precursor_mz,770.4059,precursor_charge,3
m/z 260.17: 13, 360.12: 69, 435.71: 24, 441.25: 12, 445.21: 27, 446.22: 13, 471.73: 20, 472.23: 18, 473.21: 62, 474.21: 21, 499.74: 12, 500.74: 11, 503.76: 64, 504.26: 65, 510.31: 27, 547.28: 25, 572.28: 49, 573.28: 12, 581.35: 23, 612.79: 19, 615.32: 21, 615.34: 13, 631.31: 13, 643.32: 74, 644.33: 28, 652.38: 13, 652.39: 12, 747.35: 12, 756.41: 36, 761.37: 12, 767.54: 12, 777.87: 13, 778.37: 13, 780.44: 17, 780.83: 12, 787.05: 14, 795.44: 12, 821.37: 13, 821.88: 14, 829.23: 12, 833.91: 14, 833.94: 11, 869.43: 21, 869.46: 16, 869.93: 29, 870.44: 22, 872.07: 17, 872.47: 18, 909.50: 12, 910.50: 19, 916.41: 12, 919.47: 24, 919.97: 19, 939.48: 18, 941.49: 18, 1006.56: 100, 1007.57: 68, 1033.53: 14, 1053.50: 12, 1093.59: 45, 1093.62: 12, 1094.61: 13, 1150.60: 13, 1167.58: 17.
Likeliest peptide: PFDIVAINAGSMSPEQAAHLLK - secure
Modified residues: none | Monoisotopic mass: 2308.1886 Da | Matched intensity: 63% | Backbone bonds with an ion: 17 of 21 | Residues the ladder does not order: P1-F2, G10-S11, H19-L20, L21-K22
Peak assignments: 260.17 -> y2, 360.12 -> b3, 445.21 -> a4, 473.21 -> b4, 474.21 -> b4 13C, 504.26 -> y9++, 510.31 -> y4, 547.28 -> y10++, 572.28 -> b5, 573.28 -> b5 13C, 581.35 -> y5, 612.79 -> y11++, 615.32 -> a6, 643.32 -> b6, 644.33 -> b6 13C, 652.38 -> y6, 756.41 -> b7, 777.87 -> y15++, 780.44 -> y7, 833.91 -> y16++, 869.93 -> y17++, 870.44 -> b8, 909.50 -> y8, 919.47 -> y18++, 941.49 -> b9, 1006.56 -> y9, 1007.57 -> y9 13C, 1033.53 -> y20++, 1093.59 -> y10

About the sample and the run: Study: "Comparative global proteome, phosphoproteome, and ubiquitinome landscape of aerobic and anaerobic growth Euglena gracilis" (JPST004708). Sample: Euglena gracilis. The sample: strain: NIES-48; material: cells; treatment: anaerobic (sealed, dark, no shaking, 2 days); medium: nitrogen-free modified Cramer-Myers medium pH 3.5; extract: K-epsilon-GG ubiquitin remnant peptide enrichment; method: timsTOF HT, 60 min gradient, DDA. Protein cleavage by trypsin. Fragment tolerance: 0.5 m/z.